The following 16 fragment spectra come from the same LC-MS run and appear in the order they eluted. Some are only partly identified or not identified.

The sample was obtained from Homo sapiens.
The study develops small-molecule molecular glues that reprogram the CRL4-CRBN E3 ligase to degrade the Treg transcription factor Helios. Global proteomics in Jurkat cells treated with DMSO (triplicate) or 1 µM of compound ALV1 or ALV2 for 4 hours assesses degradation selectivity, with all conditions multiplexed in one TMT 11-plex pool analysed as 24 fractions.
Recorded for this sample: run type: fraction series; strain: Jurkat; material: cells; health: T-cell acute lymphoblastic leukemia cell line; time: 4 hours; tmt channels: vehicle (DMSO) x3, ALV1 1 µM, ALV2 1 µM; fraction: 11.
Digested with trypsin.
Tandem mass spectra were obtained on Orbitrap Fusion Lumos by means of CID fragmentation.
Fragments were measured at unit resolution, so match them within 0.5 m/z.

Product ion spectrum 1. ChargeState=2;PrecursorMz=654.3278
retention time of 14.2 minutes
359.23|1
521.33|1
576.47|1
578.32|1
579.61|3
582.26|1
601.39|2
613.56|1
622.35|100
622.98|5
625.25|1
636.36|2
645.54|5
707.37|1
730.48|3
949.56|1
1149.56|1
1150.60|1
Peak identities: b1 at 359.23, b3 at 601.39, prec-18^2 at 645.54, b4 at 730.48
Sequence: [+229.1629]-ELEEM[+15.9949]QQR (90%)
Intensity explained: 9%

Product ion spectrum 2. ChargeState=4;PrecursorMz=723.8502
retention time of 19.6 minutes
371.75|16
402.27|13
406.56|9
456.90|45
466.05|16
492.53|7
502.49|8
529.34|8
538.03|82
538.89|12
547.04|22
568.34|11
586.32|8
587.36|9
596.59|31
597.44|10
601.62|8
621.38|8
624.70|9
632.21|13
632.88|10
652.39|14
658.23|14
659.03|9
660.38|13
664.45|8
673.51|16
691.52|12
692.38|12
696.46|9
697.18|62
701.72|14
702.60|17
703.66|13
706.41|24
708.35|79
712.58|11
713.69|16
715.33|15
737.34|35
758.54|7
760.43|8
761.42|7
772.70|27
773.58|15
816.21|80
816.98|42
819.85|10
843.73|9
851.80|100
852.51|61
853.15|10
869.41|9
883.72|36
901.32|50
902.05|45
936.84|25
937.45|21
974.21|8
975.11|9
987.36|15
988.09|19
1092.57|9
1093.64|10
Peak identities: b2 at 402.27, b4-18 or y16^3 at 568.34, b4 at 586.32, y5 at 621.38, b5 at 673.51, y13^2 or b14-18^2 at 737.34, y6 at 758.54, b6 at 760.43, y14^2 at 772.70, y15^2 at 816.21, y16^2 at 851.80, y17^2 at 901.32, y18^2 at 936.84, b18^2 at 974.21, y19^2 at 987.36, b9 at 1092.57
Sequence: [+229.1629]-TAPSSSC[+57.0215]TAVASAASRPDSTHM[+15.9949]VEAR (99%)
Intensity explained: 30%

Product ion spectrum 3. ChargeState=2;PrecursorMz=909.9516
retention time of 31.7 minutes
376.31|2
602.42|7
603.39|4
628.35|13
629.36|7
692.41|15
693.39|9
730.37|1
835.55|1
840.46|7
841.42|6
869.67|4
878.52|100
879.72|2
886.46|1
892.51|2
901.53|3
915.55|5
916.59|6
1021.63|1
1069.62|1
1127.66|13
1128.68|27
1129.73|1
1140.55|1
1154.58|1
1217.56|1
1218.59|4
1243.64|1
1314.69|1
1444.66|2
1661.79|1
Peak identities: y1 at 376.31, y3 at 602.42, y3+i at 603.39, b4 at 692.41, b4+i at 693.39, y5-18 at 840.46, b6-18 at 886.46, y6 at 915.55, y8 at 1127.66, b9 at 1217.56, b10 at 1314.69
Sequence: [+229.1629]-M[+15.9949]EADPDGQQPEK[+229.1629] (99%)
Intensity explained: 26%

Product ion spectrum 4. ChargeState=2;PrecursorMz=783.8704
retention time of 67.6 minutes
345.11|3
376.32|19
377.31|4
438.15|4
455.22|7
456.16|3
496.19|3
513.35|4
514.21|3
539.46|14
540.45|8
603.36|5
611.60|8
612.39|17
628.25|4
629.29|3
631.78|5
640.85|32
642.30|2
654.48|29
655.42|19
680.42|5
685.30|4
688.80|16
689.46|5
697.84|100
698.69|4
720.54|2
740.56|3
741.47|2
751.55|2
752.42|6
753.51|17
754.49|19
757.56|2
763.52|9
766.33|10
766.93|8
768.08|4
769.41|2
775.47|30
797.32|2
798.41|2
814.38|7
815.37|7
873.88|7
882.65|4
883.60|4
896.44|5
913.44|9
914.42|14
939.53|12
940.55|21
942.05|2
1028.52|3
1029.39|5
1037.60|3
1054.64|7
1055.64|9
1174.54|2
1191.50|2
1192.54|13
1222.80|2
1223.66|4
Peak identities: b3 at 345.11, y1 at 376.32, y1+i at 377.31, b5-17 at 496.19, b5 at 513.35, y2 at 539.46, b6 at 628.25, y3 at 654.48, b7 at 685.30, y4 at 753.51, b8-17 at 797.32, b8 at 814.38, y5 at 882.65, b9-17 at 896.44, b9 at 913.44, y6 at 939.53, b10 at 1028.52, y7-17 at 1037.60, y7 at 1054.64, b11-17 at 1174.54, b11 at 1191.50, y9 at 1222.80
Sequence: [+42.0106]-MNGPADGEVDYK[+229.1629] (99%)
Intensity explained: 27%

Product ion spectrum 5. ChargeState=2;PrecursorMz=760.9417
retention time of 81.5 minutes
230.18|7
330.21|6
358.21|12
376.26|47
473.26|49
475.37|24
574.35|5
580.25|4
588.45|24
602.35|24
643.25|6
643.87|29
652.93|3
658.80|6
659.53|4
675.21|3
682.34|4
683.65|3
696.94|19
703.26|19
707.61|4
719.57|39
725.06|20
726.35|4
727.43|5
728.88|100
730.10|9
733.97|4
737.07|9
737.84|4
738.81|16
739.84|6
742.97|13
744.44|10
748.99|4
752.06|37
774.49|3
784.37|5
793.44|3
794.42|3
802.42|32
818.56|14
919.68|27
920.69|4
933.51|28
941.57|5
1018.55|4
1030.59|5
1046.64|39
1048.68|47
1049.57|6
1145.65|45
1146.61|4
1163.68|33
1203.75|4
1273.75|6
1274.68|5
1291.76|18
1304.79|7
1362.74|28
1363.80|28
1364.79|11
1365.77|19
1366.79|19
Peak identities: a1 at 330.21, b1 at 358.21, y1 at 376.26, b2 at 473.26, y2 at 475.37, a3 at 574.35, y3 at 588.45, b3 at 602.35, b4 at 703.26, y4 at 719.57, prec-18^2 at 752.06, a5 at 774.49, b5-18 at 784.37, b5 at 802.42, y5 at 818.56, y6 at 919.68, y6+i at 920.69, b6 at 933.51, a7 at 1018.55, y7-18 at 1030.59, b7 at 1046.64, y7 at 1048.68, y7+i at 1049.57, b8 at 1145.65, y8 at 1163.68
Sequence: [+229.1629]-QDETVMLVK[+229.1629] (99%)
Intensity explained: 56%

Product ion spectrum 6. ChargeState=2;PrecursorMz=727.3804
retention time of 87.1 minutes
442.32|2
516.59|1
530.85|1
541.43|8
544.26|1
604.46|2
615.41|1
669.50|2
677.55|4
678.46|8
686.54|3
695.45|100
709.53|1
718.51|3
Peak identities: prec-18^2 at 718.51
Sequence: [+229.1629]-TNVALM[+15.9949]C[+57.0215]MLR (30%); else [+229.1629]-TNVALMC[+57.0215]M[+15.9949]LR (30%)
Localization is not certain.

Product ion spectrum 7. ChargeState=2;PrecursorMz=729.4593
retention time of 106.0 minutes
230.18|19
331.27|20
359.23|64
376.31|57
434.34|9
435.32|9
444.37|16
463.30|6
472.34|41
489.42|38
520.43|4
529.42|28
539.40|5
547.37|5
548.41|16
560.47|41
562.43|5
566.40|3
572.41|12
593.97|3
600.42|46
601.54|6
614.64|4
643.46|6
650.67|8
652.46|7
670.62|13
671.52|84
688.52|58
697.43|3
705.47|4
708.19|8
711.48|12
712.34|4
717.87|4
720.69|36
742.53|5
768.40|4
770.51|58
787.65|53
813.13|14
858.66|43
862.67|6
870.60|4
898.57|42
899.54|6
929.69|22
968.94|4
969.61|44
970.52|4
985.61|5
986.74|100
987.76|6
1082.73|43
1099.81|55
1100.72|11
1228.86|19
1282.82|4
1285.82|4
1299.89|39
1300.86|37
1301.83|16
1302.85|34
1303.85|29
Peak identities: a1 at 331.27, b1 at 359.23, y1 at 376.31, a2 at 444.37, b2 at 472.34, y2 at 489.42, b3 at 529.42, y3 at 560.47, a4 at 572.41, b4 at 600.42, b4+i at 601.54, a5 at 643.46, y4-18 at 670.62, b5 at 671.52, y4 at 688.52, prec-18^2 at 720.69, a6 at 742.53, b6 at 770.51, y5 at 787.65, y6 at 858.66, a7 at 870.60, b7 at 898.57, b7+i at 899.54, y7 at 929.69, b8 at 969.61, b8+i at 970.52, y8 at 986.74, y8+i at 987.76, b9 at 1082.73, y9 at 1099.81, y9+i at 1100.72
Sequence: [+229.1629]-EIGAAVQALK[+229.1629] (99%)
Intensity explained: 75%

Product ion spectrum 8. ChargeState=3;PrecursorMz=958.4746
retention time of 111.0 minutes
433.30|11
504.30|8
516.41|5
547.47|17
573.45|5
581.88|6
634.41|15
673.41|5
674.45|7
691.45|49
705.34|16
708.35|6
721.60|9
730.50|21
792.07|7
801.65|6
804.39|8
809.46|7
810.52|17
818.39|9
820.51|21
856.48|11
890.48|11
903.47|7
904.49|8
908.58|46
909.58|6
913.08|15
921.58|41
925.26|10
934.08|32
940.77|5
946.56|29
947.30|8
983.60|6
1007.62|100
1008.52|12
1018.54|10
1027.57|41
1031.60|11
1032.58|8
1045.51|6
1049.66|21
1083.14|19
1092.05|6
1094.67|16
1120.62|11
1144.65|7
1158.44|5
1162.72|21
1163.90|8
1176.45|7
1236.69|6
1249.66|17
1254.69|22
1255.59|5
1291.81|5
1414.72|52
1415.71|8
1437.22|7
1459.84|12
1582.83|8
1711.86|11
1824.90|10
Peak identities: y2 at 433.30, y3 at 547.47, y9^2 at 581.88, y4 at 634.41, y5-17 at 674.45, y5 at 691.45, b4 at 708.35, y12-18^2 at 721.60, y12^2 at 730.50, b12^2 at 792.07, y13-18^2 at 801.65, b5 at 809.46, y13^2 at 810.52, y6 at 820.51, b13^2 at 856.48, y14^2 or b6-18 at 890.48, y7-18 at 903.47, b6 at 908.58, b6+i at 909.58, b14^2 at 913.08, y7 at 921.58, y15^2 at 934.08, y16^2 at 983.60, b7 at 1007.62, b7+i at 1008.52, b16-18^2 at 1018.54, b16^2 at 1027.57, y8-18 at 1031.60, y8 at 1049.66, b17-18^2 at 1083.14, b17^2 at 1092.05, b8 at 1094.67, b18^2 at 1120.62, y9-18 at 1144.65, y9 at 1162.72, y9+i at 1163.90, b9-18 at 1236.69, b9 at 1254.69, b9+i at 1255.59, y10 at 1291.81, b10 at 1414.72, b10+i at 1415.71, y12 at 1459.84, b12 at 1582.83, b13 at 1711.86, b14 at 1824.90
Sequence: [+229.1629]-EFTTTVVSC[+57.0215]C[+57.0215]PAELQTEGSNGK[+229.1629] (99%)
Intensity explained: 83%

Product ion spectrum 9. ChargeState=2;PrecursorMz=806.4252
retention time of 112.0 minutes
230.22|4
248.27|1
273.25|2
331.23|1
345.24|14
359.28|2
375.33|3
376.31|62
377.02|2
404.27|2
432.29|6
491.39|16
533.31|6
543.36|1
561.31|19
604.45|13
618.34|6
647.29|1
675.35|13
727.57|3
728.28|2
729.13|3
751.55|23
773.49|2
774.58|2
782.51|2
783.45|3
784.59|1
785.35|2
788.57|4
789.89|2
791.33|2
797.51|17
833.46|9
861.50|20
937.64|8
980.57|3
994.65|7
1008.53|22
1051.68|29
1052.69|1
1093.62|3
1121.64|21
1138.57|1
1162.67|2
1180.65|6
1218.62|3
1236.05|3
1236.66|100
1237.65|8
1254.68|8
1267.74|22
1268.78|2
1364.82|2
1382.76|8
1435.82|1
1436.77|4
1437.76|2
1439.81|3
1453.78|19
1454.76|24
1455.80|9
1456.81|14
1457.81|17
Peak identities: b1 at 345.24, y1-17 at 359.28, y1 at 376.31, a2 at 404.27, b2 at 432.29, y2 at 491.39, a3 at 533.31, b3-18 at 543.36, b3 at 561.31, y3 at 604.45, b4 at 618.34, b5 at 675.35, y4 at 751.55, prec-18^2 at 797.51, a6 at 833.46, b6 at 861.50, y5 at 937.64, a7 at 980.57, y6 at 994.65, b7 at 1008.53, y7 at 1051.68, y7+i at 1052.69, a8 at 1093.62, b8 at 1121.64, y8-18 at 1162.67, y8 at 1180.65, b9-18 at 1218.62, b9 at 1236.66, b9+i at 1237.65, y9 at 1267.74, y9+i at 1268.78
Sequence: [+229.1629]-DSEGGWFIDK[+229.1629] (99%)
Intensity explained: 75%

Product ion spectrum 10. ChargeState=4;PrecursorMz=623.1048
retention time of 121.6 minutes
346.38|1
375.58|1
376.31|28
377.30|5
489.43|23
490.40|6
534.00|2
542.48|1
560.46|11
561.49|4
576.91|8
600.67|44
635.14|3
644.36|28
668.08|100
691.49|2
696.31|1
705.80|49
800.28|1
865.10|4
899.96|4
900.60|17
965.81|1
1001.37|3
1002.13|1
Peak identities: y1 at 376.31, y1+i at 377.30, y2 at 489.43, y2+i at 490.40, b13^3 at 534.00, y3 at 560.46, y3+i at 561.49, b14^3 at 576.91, b15^3 at 600.67, b16^3 or y16-18^3 at 644.36, b17^3 at 668.08, y4 at 691.49, b15^2 at 899.96, b17^2 at 1001.37
Sequence: [+229.1629]-QALHEVHPISSGLEAMALK[+229.1629] (90%)
Intensity explained: 77%

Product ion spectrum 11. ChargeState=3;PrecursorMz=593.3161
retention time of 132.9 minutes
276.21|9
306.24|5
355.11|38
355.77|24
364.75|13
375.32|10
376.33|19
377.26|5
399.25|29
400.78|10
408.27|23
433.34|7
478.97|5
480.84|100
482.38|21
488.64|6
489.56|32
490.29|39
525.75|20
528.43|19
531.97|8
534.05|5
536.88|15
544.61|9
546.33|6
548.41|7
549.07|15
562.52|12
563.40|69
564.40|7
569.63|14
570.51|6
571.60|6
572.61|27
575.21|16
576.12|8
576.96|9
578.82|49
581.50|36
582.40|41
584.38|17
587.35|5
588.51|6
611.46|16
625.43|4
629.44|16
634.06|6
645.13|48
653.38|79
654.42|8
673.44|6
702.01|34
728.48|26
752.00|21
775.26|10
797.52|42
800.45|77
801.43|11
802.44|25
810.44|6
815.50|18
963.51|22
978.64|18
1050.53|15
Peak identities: y2 at 276.21, y3 at 375.32, b6-18^2 at 399.25, y6^2 at 400.78, b6^2 at 408.27, b7-18^2 at 480.84, y7^2 at 482.38, y4 at 490.29, y8^2 at 525.75, b3 at 528.43, b8^2 at 563.40, y9^2 at 575.21, prec-18^3 at 587.35, b4-18 at 611.46, b4 at 629.44, b9^2 at 645.13, y5 at 653.38, y5+i at 654.42, b5 at 728.48, b11^2 at 752.00, b6-18 at 797.52, y6 at 800.45, y6+i at 801.43, b12^2 at 802.44, b6 at 815.50, y7 at 963.51, b7 at 978.64, y8 at 1050.53
Sequence: [+229.1629]-QAVTVSYFYDVTR (99%)
Intensity explained: 61%

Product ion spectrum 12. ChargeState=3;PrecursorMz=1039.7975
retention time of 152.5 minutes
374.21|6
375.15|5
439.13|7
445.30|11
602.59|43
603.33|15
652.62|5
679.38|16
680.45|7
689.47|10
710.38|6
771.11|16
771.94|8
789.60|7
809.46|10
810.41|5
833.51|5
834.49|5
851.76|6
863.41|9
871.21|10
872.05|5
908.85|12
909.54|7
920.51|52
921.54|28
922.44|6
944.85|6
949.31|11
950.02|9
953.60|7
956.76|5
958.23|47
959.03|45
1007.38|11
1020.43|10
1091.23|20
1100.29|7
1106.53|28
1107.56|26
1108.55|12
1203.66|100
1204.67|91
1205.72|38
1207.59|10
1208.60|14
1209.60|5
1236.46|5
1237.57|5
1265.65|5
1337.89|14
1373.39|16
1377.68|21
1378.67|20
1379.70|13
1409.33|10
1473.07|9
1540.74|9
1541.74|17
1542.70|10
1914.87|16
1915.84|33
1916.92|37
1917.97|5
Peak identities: y3 at 374.21, y4 at 445.30, y11^2 at 602.59, b3 at 679.38, b3+i at 680.45, b10^2 at 689.47, b11^2 at 771.11, y14^2 at 789.60, y7 at 833.51, b5 at 863.41, y15^2 at 871.21, b13^2 at 908.85, y8 at 920.51, y8+i at 921.54, b14^2 at 958.23, b7 or y10 at 1106.53, y11 at 1203.66, y11+i at 1204.67, b8 at 1207.59, b10 at 1377.68, b10+i at 1378.67, b11 at 1540.74, b14 at 1914.87
Sequence: [+229.1629]-C[+57.0215]EC[+57.0215]PSGWTGLYC[+57.0215]DVPSVSC[+57.0215]EVAAQR (90%)
Intensity explained: 54%

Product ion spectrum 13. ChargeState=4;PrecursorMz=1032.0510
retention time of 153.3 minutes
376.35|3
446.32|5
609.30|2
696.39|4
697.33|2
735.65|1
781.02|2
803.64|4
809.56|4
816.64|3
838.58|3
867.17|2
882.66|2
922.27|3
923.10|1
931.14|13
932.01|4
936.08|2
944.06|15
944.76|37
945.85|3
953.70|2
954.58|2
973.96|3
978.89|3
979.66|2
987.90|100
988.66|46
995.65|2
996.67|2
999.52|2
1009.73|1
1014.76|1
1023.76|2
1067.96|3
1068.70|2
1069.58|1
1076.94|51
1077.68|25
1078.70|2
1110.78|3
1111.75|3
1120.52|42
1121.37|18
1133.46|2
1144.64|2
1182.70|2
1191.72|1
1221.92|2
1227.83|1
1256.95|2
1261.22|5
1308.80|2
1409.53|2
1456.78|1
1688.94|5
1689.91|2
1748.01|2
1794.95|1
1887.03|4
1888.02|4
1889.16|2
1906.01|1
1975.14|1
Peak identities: y4 at 446.32, y5 at 609.30, y6 at 696.39, y6+i at 697.33, y15^2 at 803.64, y7 at 809.56, b14^2 at 816.64, b15^2 at 867.17, b16^2 at 931.14, y18^2 at 944.06, b17^2 at 987.90, y9 at 995.65, y21^2 at 1076.94, b20^2 at 1120.52, y18 at 1887.03, y18+i at 1888.02
Sequence: [+229.1629]-TAVVQTTPPHDLAATQIPPAPPSPSIQGQSVLSYSPSR (90%)
Intensity explained: 54%

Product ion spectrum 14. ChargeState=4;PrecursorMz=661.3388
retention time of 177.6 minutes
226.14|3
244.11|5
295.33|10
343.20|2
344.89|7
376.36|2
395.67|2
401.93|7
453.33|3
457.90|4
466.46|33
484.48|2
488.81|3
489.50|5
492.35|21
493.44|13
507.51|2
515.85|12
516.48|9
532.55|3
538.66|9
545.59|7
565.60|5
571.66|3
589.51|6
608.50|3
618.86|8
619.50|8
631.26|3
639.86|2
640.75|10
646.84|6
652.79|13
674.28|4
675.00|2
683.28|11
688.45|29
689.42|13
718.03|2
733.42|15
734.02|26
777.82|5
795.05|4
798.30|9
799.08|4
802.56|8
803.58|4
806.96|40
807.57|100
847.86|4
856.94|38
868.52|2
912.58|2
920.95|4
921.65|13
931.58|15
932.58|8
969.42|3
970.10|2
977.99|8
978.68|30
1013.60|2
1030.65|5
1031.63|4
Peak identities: b3^2 at 295.33, y7^2 at 453.33, b6^2 at 466.46, y8^2 at 488.81, b2 at 492.35, b7^2 at 515.85, y13^3 at 538.66, y10^2 at 618.86, y16^3 at 652.79, y11^2 at 683.28, b4 at 688.45, b4+i at 689.42, y12^2 at 733.42, b5 at 802.56, b5+i at 803.58, y13^2 at 806.96, y15^2 at 920.95, b6 at 931.58, b6+i at 932.58, y16^2 at 977.99, b7 at 1030.65, b7+i at 1031.63
Sequence: [+229.1629]-DFPVNEVFTQFLADNHHQVR (99%)
Intensity explained: 43%

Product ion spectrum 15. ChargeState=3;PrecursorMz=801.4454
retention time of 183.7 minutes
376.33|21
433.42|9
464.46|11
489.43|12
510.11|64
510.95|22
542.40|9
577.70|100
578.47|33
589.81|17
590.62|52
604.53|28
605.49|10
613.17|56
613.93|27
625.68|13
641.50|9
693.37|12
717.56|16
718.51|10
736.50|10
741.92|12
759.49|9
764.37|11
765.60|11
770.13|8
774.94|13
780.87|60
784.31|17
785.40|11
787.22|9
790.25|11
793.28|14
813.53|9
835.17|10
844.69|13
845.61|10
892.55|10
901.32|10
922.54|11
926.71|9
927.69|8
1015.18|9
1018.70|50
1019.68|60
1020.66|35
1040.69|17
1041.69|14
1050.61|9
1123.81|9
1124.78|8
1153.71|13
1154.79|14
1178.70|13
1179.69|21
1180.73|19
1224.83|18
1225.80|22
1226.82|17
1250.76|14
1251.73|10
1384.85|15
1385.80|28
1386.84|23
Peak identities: y1 at 376.33, y2 at 489.43, y7^2 at 510.11, b3 at 542.40, b9^2 at 577.70, y3 at 604.53, y3+i at 605.49, b10^2 at 613.17, y9^2 at 625.68, b4 at 641.50, y4 at 717.56, b13^2 at 770.13, b6 at 813.53, b7 at 926.71, y7 at 1018.70, b8 at 1040.69, b8+i at 1041.69, b9 at 1153.71, y8 at 1178.70, b10 at 1224.83, b11 at 1384.85
Sequence: [+229.1629]-QAIVGDINIAC[+57.0215]PGM[+15.9949]LDLK[+229.1629] (99%)
Intensity explained: 40%

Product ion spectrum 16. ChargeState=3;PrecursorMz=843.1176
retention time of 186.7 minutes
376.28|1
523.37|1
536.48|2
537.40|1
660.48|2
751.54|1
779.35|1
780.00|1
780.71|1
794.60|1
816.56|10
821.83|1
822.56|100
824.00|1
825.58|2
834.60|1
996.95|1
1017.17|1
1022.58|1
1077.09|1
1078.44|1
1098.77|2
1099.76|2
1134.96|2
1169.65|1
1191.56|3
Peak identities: b9 at 1169.65
Sequence: [+229.1629]-VEESGYAGFIM[+15.9949]PIEVHFK[+229.1629] (90%)
Intensity explained: 1%